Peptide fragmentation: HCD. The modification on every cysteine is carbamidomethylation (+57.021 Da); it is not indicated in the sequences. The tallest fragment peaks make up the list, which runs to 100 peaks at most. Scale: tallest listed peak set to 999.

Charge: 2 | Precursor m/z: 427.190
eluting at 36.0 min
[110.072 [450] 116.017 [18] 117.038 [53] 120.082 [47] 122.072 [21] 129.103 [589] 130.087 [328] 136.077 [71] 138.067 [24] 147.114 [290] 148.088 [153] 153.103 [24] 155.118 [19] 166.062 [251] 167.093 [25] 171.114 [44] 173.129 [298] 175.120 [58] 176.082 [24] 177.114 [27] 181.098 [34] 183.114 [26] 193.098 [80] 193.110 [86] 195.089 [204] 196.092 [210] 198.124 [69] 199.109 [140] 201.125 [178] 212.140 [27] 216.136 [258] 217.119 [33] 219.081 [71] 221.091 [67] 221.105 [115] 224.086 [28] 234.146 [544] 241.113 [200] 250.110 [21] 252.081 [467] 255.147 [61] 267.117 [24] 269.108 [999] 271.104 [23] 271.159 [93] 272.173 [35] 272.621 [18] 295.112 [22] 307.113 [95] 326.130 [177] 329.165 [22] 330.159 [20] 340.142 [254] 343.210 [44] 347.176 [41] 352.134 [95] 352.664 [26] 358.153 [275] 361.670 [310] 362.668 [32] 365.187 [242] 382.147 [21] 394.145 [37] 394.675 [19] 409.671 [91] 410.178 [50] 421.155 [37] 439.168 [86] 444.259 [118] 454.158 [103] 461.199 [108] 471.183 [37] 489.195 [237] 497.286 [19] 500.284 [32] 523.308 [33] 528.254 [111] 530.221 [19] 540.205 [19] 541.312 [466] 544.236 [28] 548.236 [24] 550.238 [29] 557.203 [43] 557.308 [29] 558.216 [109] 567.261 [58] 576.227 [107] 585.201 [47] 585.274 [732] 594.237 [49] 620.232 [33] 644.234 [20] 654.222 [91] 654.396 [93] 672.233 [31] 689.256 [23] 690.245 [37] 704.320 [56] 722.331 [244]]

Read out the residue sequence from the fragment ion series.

The neutral mass is 852.365 Da for the 2+ precursor at m/z 427.190.

y series | from C-terminus | start H2O + H+ (19.018):
y1 147.114: +128.096 = K
y2 234.146: +87.032 = S
y3 365.187: +131.041 = M
y4 528.254: +163.067 = Y
y5 585.274: +57.020 = G
y6 722.331: +137.057 = H
MH+ minus the last y ion: 131.04 = M

Start at 1.007 (a proton) and follow the b series from the N-terminus:
b2 269.108: +268.101 = perhaps H + M (order unknown)
b3 326.130: +57.022 = G
b4 489.195: +163.065 = Y
b5 620.232: +131.037 = M
Remaining mass between the last b ion and MH+ - H2O: 215.13 = perhaps K + S (order unknown)

Sequence matched: MHGYMSK (theoretical mass 852.362 Da).

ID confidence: near certain
Labelled peaks: 147.114 -> y1, 234.146 -> y2, 365.187 -> y3, 528.254 -> y4, 585.274 -> y5, 722.331 -> y6, 361.670 -> y6++, 269.108 -> b2, 326.130 -> b3, 489.195 -> b4, 620.232 -> b5, 129.103 -> y1-H2O, 130.087 -> y1-NH3, 216.136 -> y2-H2O, 217.119 -> y2-NH3, 347.176 -> y3-H2O, 567.261 -> y5-H2O, 704.320 -> y6-H2O, 352.664 -> y6-H2O++, 471.183 -> b4-H2O, 689.256 -> b6-H2O, 241.113 -> a2, 461.199 -> a4, 167.093 -> internal HG-CO, 193.098 -> internal GY-CO, 195.089 -> internal HG, 219.081 -> internal MS, 221.091 -> internal GY, 267.117 -> internal YM-CO, 295.112 -> internal YM, 352.134 -> internal GYM, 358.153 -> internal HGY, 382.147 -> internal YMS, 439.168 -> internal GYMS, 110.072 -> imm. H, 136.077 -> imm. Y